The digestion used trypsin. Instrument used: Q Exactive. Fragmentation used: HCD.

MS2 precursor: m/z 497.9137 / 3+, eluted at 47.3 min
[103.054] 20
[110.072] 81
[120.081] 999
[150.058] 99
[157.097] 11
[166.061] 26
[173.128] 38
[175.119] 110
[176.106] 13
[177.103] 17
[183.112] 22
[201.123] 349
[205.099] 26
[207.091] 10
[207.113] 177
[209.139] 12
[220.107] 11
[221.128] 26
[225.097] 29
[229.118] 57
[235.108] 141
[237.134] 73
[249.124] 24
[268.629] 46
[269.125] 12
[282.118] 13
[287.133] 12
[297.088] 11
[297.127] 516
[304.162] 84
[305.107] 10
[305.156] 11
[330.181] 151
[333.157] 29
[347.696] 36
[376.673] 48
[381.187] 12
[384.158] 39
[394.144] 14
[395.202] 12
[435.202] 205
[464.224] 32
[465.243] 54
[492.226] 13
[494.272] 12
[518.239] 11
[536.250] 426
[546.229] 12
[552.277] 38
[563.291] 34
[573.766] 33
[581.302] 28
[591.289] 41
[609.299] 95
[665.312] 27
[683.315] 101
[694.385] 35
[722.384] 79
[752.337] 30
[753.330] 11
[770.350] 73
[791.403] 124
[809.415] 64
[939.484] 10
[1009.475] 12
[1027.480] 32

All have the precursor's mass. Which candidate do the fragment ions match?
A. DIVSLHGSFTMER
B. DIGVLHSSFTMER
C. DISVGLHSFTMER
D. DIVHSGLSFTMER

Candidate D.

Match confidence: firm
Ion assignments: 110.07: imm. H, 120.08: imm. F, 175.12: y1, 201.12: a2, 207.11: int. SF-28, 209.14: int. VH-28, 221.13: int. FT-28, 225.10: int. HS, 229.12: b2, 235.11: int. SF, 237.13: int. VH, 249.12: int. FT, 268.63: y4(2+), 282.12: int. HSG, 287.13: y2-17, 304.16: y2, 305.16: b6(2+), 333.16: y5-18(2+), 376.67: y6-18(2+), 381.19: int. VHSG, 395.20: int. HSGL, 435.20: y3, 465.24: b4, 518.24: y4-18, 536.25: y4, 552.28: b5, 573.77: y10-18(2+), 581.30: a6, 591.29: b6-18, 609.30: b6, 665.31: y5-18, 683.32: y5, 694.39: a7, 722.38: b7, 752.34: y6-18, 753.33: y6-17, 770.35: y6, 791.40: b8-18, 809.42: b8, 1009.48: y9-18, 1027.48: y9